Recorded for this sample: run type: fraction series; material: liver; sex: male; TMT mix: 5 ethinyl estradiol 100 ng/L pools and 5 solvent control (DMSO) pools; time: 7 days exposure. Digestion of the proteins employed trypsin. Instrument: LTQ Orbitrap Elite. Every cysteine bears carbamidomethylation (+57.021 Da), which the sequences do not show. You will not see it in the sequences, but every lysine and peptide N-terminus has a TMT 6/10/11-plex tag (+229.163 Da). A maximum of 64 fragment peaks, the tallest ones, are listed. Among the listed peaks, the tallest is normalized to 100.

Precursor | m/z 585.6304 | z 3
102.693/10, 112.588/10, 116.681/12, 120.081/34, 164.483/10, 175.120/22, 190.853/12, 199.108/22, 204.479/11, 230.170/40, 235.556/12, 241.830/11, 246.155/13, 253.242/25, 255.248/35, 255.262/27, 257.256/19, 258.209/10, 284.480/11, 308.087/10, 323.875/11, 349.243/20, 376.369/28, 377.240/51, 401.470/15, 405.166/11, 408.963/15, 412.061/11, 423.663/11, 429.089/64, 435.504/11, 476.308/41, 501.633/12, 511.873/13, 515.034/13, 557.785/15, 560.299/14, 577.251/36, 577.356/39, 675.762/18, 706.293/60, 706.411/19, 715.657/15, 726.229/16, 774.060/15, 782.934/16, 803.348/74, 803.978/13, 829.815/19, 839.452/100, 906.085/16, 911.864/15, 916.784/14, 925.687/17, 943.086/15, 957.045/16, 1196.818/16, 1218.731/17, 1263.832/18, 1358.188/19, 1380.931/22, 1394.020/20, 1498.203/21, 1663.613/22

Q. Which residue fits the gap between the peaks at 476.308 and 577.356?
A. The two peaks differ by 101.048; this matches threonine (T), residue mass 101.048.

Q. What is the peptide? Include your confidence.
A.
1. FVTFDLPEGNCAR [0.99]

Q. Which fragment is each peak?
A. 120.081 is imm(F); 175.120 is y1; 230.170 is tag ion; 246.155 is y2; 349.243 is a1; 377.240 is b1; 476.308 is b2; 577.251 is y5; 577.356 is b3; 706.293 is y6; 706.411 is b4-H2O; 803.348 is y7; 839.452 is b5

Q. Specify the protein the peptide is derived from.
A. Microfibril associated protein 4 (A0A3Q2CUR8), residues 153 to 165.

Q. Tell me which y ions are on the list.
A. y1, y2, y5, y6 and y7.